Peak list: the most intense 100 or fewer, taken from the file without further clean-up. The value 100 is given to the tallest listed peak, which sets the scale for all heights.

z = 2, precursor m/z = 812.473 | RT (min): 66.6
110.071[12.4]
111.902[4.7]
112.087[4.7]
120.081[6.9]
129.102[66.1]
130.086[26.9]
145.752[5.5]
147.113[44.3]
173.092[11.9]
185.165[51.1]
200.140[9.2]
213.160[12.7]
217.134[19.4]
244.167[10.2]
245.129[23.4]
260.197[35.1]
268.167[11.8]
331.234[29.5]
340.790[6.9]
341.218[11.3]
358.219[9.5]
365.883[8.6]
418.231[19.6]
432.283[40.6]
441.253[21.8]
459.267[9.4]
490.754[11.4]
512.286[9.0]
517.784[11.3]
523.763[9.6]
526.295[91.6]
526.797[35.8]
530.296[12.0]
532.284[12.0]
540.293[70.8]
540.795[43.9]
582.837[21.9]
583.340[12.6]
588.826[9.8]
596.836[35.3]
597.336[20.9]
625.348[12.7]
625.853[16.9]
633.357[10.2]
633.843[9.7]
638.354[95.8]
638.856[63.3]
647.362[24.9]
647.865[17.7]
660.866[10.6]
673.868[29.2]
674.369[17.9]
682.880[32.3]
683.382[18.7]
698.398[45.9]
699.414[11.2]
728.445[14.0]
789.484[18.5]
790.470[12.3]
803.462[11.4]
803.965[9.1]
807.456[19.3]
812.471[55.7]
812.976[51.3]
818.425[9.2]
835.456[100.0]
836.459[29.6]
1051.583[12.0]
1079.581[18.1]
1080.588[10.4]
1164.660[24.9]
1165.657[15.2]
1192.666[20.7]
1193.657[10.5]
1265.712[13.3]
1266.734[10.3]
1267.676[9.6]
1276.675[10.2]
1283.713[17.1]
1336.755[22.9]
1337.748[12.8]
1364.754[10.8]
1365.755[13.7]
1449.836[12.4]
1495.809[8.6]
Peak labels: 835.456 b7, 638.354 b11-H2O++, 540.293 b9++, 129.102 y1-H2O, 638.856 b11-H2O++ isotope, 812.471 prec++, 812.976 prec++ isotope, 185.165 a2, 698.398 b6, 147.113 y1, 540.795 b9++ isotope, 432.283 y4, 596.836 b10++, 260.197 y2, 682.880 b12++, 836.459 b7 isotope, 331.234 y3, 673.868 b12-H2O++, 130.086 y1-NH3, 647.362 b11++, 1164.660 a10, 245.129 PF internal, 1336.755 a12, 597.336 b10++ isotope, 1192.666 b10, 418.231 b7++, 217.134 PF-CO internal, 807.456 a7, 683.382 b12++ isotope, 789.484 y7, 1079.581 b9, 674.369 b12-H2O++ isotope, 647.865 b11++ isotope, 1283.713 y11, 1165.657 a10 isotope, 1365.755 b12 isotope, 1265.712 y11-H2O, 1337.748 a12 isotope, 213.160 b2, 110.071 imm(H), 530.296 PFLTA internal, 1051.583 a9, 173.092 TA internal, 803.462 prec-H2O++, 341.218 b3, 1364.754 b12, 1080.588 b9 isotope, 1276.675 b11-NH3, 633.357 y11-H2O++, 633.843 y11-NH3++, 818.425 b7-NH3, 803.965 prec-H2O++ isotope, 120.081 imm(F), 112.087 imm(R-NH3)
Best match: VLQNSRHPFLTALK, probability 99%
Molecular formula: C74H122N22O19
Matched intensity: 77%
Cleavages seen: 9 of 13
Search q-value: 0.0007
Protein: RAC-alpha serine/threonine-protein kinase (AKT1, P31749)
Position in protein: 201-214
Organism: Homo sapiens
Observed mass: 1622.931 Da
Residues the ladder does not order: V1-L2, N4-R6, P8-F9

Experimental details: The sample under study is from Homo sapiens. The study asks whether arginine methylation directly regulates AKT kinase activity and identifies PRMT5-mediated symmetric dimethylation of AKT1 at R391. For mass spectrometry, HA-AKT1 was expressed in HEK293T cells, immunoprecipitated, gel-purified and digested to map the methylation site. enzyme=trypsin. Fragmentation was carried out by HCD, with Orbitrap Fusion Lumos as the instrument.